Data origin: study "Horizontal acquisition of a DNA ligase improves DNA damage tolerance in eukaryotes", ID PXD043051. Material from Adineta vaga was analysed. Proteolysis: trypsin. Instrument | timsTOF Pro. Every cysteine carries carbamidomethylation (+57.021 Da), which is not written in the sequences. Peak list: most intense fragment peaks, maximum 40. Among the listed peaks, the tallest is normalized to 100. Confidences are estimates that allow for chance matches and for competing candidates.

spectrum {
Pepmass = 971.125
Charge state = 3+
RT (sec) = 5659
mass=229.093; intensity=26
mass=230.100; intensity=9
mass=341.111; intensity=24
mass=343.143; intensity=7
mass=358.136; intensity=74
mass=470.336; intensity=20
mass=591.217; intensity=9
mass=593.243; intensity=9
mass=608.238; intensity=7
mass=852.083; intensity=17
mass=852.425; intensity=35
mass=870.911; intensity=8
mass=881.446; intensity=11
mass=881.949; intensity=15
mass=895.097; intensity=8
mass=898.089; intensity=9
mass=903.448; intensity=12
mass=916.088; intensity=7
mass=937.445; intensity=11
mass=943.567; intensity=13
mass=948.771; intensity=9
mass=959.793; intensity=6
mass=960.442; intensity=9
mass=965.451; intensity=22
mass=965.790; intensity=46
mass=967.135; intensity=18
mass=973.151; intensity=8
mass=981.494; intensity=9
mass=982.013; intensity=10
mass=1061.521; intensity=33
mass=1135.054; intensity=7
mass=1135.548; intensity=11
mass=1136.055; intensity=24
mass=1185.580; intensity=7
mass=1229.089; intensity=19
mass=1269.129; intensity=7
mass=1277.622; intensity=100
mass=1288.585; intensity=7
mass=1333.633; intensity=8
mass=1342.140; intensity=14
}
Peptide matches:
* NNEPSTFCSIEFFEHELQMTPIIK, fairly confident
Formula: C130H195N31O41S2
Monoisotopic mass: 2910.3568 Da
Intensity explained: 77%
Bonds covered: 9 of 23
Measured neutral mass: 2910.353 Da
Marked peaks: 229.09 b2, 341.11 b3-NH3, 358.14 b3, 470.34 y4, 593.24 int(PSTFC), 852.08 y21(3+), 852.43 y21(3+) 13C, 881.45 y14(2+), 881.95 y14(2+) 13C, 895.10 y22(3+), 943.57 y8, 965.45 parent-NH3(3+), 965.79 parent-NH3(3+) 13C, 1061.52 y17(2+), 1135.05 y18(2+), 1135.55 y18(2+) 13C, 1136.06 y18(2+) 13C2, 1185.58 y19(2+), 1229.09 y20(2+), 1277.62 y21(2+), 1333.63 y22-NH3(2+), 1342.14 y22(2+)